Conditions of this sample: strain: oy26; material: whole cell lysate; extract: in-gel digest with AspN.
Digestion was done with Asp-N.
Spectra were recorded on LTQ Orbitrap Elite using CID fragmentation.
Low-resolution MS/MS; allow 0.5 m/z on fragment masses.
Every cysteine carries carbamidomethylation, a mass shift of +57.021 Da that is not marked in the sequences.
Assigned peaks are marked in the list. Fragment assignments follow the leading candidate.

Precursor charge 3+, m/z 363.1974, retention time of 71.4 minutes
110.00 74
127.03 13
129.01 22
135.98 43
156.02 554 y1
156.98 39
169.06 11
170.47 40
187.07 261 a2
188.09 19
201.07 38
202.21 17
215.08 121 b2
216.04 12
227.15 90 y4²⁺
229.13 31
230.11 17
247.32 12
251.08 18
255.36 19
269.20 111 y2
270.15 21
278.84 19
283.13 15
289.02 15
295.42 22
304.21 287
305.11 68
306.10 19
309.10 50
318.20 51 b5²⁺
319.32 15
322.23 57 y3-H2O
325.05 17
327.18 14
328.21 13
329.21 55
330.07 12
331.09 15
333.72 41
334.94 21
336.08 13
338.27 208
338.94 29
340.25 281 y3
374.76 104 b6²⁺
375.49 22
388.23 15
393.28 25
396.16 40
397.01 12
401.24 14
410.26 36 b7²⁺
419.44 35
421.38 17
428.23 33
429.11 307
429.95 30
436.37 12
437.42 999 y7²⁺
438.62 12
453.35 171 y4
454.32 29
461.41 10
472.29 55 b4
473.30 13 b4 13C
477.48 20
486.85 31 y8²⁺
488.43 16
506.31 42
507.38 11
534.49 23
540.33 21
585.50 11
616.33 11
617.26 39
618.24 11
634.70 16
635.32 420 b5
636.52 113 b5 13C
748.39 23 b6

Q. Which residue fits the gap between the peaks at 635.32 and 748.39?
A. Difference 113.07, in line with leucine or isoleucine (L/I) (residue mass 113.08).

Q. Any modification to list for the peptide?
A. The answer is no.

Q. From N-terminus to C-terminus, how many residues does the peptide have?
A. A total of 9 residues.

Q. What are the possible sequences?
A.
1) DVKEYLAIH	very high, 99%

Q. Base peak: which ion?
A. The peak at m/z 437.42 is the ion y7²⁺, which here means the last 7 residues (KEYLAIH), charge 2+.

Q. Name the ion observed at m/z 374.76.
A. m/z 374.76 corresponds to b6²⁺, i.e. the first 6 residues (DVKEYL), charge 2+.

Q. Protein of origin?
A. Imidazole glycerol phosphate synthase hisHF (his4, O94303), residues 527 to 535.

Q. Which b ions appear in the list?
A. b2, b4, b5, b6 and b7.